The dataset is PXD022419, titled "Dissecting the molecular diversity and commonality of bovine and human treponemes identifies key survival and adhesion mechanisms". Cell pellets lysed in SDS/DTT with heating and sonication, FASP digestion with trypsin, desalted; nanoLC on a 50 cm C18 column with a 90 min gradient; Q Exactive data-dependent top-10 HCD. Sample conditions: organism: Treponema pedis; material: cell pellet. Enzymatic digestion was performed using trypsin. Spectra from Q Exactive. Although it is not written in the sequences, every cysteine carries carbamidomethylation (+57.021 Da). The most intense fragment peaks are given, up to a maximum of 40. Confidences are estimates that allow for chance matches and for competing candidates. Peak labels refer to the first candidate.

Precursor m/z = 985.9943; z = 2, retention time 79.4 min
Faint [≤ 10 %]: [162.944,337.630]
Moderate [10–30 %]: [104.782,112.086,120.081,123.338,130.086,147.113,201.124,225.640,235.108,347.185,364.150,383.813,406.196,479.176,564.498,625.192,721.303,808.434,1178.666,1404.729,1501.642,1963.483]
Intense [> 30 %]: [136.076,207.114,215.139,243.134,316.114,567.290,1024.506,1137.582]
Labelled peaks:
120.081	imm F
130.086	y1-NH3+
136.076	imm Y
147.113	y1+
207.114	internal-YA-CO
215.139	a2+
235.108	internal-YA
243.134	b2+
316.114	internal-AED
364.150	internal-EYA
406.196	b3+
479.176	internal-YAED
567.290	y4+
721.303	b6+
808.434	y6+
1024.506	y8+
1137.582	y9+
Proposed sequence: IEYAEDLITDIQCFIK
Est. probability: 99%
Mods: only the fixed ones | Intensity explained: 74% | Backbone bonds with an ion: 8 of 15 | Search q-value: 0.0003 | Measured neutral mass: 1969.974 Da